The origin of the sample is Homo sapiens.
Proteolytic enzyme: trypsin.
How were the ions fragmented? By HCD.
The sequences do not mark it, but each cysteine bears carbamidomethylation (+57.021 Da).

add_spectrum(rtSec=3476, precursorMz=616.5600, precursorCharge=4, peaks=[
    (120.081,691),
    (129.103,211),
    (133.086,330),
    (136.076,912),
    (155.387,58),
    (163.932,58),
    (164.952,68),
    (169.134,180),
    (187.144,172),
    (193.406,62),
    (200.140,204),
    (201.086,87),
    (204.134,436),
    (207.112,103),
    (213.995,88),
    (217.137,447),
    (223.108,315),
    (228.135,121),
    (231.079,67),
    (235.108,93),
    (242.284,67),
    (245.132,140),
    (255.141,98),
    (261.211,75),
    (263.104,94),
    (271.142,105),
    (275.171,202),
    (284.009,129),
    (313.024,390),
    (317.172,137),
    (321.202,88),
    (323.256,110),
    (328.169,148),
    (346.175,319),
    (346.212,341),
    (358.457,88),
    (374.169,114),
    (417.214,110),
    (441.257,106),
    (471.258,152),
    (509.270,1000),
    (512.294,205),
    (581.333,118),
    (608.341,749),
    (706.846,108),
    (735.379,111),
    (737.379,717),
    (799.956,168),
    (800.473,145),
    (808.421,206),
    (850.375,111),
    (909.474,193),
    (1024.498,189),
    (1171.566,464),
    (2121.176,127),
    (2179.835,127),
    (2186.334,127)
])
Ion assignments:
y5: 509.270
imm Y: 136.076
y6: 608.341
y7: 737.379
imm F: 120.081
y11: 1171.566
a2: 217.137
y2: 204.134
y4: 346.212
b3: 346.175
y1-H2O: 129.103
y8: 808.421
b5-H2O: 512.294
int NL-CO: 200.140
y3: 275.171
y9: 909.474
y10: 1024.498
b3-H2O: 328.169
b2: 245.132
int NL: 228.135
int MTIA: 417.214
b4-H2O: 441.257
int GVN: 271.142
int AY-CO: 207.112
y5^2: 255.141
int FD: 263.104
int AY: 235.108
int AE: 201.086
Putative peptide: LMTIAYESGVNLFDTAEVYAAGK 0.99
Elemental formula: C111H171N25O36S
Protein match: Voltage-gated potassium channel subunit beta-1 (KCNAB1, Q14722)
Position in protein: 124-146
Residues whose order the peaks leave open: L1-M2, I4-L12, G22-K23